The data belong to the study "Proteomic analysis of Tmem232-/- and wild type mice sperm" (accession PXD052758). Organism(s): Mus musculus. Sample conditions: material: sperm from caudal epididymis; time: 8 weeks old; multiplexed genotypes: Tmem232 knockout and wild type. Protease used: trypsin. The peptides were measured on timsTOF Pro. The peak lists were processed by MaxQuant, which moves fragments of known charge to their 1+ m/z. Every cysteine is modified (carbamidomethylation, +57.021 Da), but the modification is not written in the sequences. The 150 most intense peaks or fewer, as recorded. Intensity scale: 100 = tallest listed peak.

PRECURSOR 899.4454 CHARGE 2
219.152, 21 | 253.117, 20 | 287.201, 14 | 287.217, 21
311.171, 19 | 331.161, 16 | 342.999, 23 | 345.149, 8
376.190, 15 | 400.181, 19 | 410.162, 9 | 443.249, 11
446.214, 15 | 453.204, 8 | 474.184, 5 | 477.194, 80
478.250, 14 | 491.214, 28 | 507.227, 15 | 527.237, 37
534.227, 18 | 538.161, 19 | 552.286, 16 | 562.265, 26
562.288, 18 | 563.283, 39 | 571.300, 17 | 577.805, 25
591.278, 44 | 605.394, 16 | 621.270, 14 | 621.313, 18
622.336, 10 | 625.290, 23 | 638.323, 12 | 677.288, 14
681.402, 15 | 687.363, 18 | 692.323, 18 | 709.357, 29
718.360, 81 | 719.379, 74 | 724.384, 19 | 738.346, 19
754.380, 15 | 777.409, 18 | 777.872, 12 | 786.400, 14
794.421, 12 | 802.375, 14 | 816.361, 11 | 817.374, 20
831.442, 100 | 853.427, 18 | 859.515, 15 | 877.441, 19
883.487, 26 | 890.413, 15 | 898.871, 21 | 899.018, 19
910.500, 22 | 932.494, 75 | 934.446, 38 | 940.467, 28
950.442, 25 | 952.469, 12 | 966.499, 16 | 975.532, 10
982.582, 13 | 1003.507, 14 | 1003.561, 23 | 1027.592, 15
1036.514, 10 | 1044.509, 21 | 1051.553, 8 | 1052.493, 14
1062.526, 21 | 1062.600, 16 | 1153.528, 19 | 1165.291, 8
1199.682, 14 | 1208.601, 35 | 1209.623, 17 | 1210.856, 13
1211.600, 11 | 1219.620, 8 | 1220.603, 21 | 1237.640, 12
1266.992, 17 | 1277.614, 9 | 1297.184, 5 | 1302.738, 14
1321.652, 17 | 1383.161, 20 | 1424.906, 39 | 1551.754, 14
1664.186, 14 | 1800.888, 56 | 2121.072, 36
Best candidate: FVDDLFETIFSTAHR [very high, 99%]
Chemical formula: C83H120N20O25 | Calculated monoisotopic mass: 1796.8733 Da | Error: +1.6 ppm | Matched intensity: 23% | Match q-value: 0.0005 | Stretches of unproven order: F1-V2, F6-E7, S11-R15
Labelled peaks: 219.152 [a(2)], 477.194 [b(4)], 491.214 [int DDLF], 571.300 [y(5)], 718.360 [y(6)], 831.442 [y(7)], 932.494 [y(8)], 1044.509 [y(9)-NH3], 1062.526 [b(9)-H2O], 1208.601 [y(10)], 1551.754 [y(13)]